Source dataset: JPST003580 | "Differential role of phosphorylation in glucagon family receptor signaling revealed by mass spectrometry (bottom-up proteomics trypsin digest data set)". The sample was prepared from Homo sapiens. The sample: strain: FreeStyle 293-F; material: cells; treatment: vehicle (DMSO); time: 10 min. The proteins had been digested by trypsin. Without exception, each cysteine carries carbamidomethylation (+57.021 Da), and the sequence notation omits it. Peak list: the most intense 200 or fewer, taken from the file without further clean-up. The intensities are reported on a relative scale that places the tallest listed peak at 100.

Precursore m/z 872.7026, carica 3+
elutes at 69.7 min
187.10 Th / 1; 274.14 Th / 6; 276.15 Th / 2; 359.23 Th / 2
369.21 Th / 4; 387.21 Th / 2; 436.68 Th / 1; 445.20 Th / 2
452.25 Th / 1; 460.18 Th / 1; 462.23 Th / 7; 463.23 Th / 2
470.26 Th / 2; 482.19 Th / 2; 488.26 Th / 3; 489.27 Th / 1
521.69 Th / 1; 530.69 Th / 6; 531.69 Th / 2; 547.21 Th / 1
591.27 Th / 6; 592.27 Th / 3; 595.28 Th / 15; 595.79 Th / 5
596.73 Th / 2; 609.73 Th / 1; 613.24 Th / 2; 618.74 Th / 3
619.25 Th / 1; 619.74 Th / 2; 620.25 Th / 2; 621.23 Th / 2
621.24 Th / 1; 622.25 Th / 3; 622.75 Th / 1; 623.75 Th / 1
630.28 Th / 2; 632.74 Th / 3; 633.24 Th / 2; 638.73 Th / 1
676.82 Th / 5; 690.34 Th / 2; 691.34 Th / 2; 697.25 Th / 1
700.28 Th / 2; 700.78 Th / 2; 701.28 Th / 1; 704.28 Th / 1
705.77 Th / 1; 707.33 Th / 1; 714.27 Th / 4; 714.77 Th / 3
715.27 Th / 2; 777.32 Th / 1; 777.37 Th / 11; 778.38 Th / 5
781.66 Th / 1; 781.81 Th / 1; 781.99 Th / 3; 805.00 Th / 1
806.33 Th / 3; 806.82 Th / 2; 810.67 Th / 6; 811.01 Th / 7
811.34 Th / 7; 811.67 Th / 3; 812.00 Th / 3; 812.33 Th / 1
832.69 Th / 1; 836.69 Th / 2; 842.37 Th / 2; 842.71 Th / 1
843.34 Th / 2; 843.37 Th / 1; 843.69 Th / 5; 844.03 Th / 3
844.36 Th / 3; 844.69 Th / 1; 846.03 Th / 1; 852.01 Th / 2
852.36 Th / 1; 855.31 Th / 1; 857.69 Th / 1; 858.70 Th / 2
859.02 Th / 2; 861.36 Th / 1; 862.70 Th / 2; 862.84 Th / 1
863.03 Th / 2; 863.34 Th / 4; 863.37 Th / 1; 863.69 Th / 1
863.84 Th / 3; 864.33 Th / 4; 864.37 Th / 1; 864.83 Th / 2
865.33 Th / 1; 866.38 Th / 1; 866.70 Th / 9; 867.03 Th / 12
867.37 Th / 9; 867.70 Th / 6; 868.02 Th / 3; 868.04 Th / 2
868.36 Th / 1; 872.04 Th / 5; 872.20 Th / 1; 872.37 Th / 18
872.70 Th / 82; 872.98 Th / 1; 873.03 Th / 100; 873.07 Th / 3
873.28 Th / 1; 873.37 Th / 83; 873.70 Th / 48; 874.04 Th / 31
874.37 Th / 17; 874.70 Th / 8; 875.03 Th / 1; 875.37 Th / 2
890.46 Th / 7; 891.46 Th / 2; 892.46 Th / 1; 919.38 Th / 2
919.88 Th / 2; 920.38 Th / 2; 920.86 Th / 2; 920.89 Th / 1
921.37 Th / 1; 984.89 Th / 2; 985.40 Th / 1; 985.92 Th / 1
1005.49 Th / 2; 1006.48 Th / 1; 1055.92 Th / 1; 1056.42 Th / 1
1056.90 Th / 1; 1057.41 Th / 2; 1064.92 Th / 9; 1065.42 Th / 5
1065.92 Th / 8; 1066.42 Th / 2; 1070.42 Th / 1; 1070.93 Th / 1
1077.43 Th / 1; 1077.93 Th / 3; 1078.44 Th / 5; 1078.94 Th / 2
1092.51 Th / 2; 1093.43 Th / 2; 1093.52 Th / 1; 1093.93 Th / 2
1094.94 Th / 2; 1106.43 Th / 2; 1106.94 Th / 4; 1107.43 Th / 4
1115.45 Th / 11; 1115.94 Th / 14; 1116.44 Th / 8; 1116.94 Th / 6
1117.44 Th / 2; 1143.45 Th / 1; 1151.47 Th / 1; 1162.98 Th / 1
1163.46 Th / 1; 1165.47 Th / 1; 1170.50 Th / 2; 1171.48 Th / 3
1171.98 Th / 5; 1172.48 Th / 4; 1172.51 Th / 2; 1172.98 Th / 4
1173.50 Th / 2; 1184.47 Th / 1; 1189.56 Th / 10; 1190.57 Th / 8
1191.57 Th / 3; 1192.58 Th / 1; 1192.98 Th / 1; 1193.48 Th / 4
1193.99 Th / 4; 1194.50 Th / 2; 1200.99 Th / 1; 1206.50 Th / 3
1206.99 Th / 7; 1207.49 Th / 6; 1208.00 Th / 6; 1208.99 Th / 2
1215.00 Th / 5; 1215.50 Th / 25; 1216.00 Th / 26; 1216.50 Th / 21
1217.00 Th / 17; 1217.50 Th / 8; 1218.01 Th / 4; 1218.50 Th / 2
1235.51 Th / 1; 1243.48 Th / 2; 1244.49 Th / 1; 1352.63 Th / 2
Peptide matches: unassigned
Precursor neutral mass: 2615.086 Da